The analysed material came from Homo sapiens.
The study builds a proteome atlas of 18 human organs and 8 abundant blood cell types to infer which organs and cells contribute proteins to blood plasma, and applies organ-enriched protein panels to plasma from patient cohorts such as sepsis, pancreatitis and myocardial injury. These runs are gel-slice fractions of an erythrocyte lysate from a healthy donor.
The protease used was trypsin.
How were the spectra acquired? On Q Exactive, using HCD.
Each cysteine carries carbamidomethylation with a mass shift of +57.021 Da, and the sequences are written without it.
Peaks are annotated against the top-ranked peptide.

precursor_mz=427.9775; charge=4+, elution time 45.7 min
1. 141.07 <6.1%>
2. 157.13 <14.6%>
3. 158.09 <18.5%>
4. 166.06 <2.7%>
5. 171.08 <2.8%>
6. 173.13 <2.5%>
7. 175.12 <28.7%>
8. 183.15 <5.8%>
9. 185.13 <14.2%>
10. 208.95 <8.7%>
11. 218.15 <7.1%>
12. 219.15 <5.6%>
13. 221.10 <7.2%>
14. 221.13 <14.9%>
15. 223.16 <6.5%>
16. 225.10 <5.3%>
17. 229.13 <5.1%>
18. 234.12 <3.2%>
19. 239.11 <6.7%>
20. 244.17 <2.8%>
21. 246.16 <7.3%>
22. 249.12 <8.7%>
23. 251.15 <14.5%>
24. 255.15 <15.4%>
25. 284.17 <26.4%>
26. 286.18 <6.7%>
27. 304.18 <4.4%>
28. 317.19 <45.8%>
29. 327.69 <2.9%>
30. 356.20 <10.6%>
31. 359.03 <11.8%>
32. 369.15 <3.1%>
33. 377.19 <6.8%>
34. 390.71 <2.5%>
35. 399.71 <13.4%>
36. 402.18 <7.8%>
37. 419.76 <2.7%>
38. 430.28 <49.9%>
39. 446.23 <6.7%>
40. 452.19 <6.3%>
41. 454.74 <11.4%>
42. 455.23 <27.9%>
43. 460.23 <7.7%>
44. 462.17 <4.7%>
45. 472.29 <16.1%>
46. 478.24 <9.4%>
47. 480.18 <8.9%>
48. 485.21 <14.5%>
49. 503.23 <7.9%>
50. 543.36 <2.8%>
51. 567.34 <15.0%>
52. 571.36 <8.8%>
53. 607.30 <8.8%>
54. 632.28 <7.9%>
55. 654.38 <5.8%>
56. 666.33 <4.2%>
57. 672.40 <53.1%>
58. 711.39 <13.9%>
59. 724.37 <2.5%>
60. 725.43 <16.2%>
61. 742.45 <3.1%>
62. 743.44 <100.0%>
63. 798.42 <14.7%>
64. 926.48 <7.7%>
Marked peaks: y1 = 175.12, y2 = 246.16, y3 = 317.19, y4 = 430.28, y5 = 567.34, y5++ = 284.17, y6++ = 327.69, y7 = 711.39, y7++ = 356.20, y8 = 798.42, y8++ = 399.71, y9 = 926.48, y2-NH3 = 229.13, y8-H2O++ = 390.71, y9-H2O++ = 454.74, y9-NH3++ = 455.23, b6-H2O = 666.33, a2 = 158.09, internal SGSH = 369.15
Sequence: NAIHTFVQSGSHLAAR, almost certain
PTMs: none; Chemical formula: C74H117N25O22; Calculated monoisotopic mass: 1707.8805 Da; Share of listed intensity explained: 39%; Bond coverage: 9 of 15; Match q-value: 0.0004; Protein match: Catalase (CAT, P04040); Protein positions: 507-522; Organism: Homo sapiens